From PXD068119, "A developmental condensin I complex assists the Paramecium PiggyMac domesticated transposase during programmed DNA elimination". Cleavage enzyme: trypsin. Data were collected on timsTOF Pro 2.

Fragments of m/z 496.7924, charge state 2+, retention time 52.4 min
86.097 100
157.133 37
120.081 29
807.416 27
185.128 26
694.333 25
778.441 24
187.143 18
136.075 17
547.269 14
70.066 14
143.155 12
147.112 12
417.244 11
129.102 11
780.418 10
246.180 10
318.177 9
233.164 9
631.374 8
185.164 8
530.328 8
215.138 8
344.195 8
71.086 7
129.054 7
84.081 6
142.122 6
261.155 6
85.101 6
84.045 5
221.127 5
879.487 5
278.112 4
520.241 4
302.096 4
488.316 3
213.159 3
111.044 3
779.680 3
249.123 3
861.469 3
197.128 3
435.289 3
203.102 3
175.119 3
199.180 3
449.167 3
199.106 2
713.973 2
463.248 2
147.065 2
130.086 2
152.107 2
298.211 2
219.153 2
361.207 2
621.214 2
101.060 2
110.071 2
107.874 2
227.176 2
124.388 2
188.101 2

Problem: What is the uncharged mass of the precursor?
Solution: The neutral mass is 991.570 Da, from (m/z − 1.00728) × 2.

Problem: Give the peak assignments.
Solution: 147.112 -> y1; 261.155 -> y2; 318.177 -> y3; 417.244 -> y4; 530.328 -> y5; 631.374 -> y6; 778.441 -> y7; 879.487 -> y8; 215.138 -> b2; 463.248 -> b4; 129.102 -> y1-H2O; 130.086 -> y1-NH3; 197.128 -> b2-H2O; 344.195 -> b3-H2O; 187.143 -> a2; 185.164 -> int(LV-CO); 213.159 -> int(LV); 221.127 -> int(TF-CO); 249.123 -> int(TF); 84.081 -> immonium K-NH3; 86.097 -> immonium L/I; 120.081 -> immonium F

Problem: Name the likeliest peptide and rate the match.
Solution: LTFTLVGNK
Estimated probability: 0.99
Another precursor seems to contribute: ALLFGEDVK (2+), giving 185.128 -> b2; 246.180 -> y2; 298.211 -> b3; 361.207 -> y3; 547.269 -> y5; 694.333 -> y6; 807.416 -> y7